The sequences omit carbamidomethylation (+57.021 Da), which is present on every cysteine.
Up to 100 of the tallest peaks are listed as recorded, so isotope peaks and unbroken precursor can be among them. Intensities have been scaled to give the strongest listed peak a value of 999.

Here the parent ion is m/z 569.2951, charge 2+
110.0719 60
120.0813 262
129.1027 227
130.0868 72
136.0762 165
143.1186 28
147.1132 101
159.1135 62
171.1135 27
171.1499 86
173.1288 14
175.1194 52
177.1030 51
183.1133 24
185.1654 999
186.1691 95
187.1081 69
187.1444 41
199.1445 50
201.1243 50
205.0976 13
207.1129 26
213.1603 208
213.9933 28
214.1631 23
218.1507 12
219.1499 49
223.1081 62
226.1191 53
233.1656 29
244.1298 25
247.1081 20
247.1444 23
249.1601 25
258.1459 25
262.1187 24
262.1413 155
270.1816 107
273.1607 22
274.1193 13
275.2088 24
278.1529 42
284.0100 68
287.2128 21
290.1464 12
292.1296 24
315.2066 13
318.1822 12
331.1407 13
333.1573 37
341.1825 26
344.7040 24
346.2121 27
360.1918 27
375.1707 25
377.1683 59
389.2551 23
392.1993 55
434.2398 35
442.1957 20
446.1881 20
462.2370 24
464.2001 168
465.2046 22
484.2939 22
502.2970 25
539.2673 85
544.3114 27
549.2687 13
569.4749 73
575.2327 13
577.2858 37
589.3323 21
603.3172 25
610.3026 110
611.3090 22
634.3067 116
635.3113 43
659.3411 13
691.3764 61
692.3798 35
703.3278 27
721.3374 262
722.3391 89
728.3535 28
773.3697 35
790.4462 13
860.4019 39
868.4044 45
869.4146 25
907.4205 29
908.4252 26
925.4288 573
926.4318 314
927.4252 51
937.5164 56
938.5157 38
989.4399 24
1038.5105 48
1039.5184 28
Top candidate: VIGFSGLSDDK
Assignment confidence: 99%
Chemical formula: C50H80N12O18
Calculated mass: 1136.5714 Da
Error: +3.8 ppm
Explained intensity: 66%
Bond coverage: 10 of 10
Taxon: Homo sapiens
Fragment annotation: immonium F = 120.08, y1-H2O = 129.10, y1-NH3 = 130.09, internal IG-CO = 143.12, y1 = 147.11, internal IG = 171.11, internal LS-CO = 173.13, internal GF-CO = 177.10, internal LS-H2O = 183.11, a2 = 185.17, a2 M+1 = 186.17, internal LS = 201.12, internal GF = 205.10, b2 = 213.16, b2 M+1 = 214.16, y2-H2O = 244.13, internal SGL = 258.15, y2 = 262.14, b3 = 270.18, internal GFS-H2O = 274.12, internal GFS = 292.13, internal IGF = 318.18, y3 = 377.17, y4-H2O = 446.19, y4 = 464.20, y4 M+1 = 465.20, y5 = 577.29, y6 = 634.31, y6 M+1 = 635.31, y7-H2O = 703.33, y7 = 721.34, y7 M+1 = 722.34, y8 = 868.40, y8 M+1 = 869.41, y9-H2O = 907.42, y9-H2O M+1 = 908.43, y9 = 925.43, y9 M+1 = 926.43, y10 = 1038.51, y10 M+1 = 1039.52

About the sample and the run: The specimen is from Homo sapiens. Fragmentation: HCD.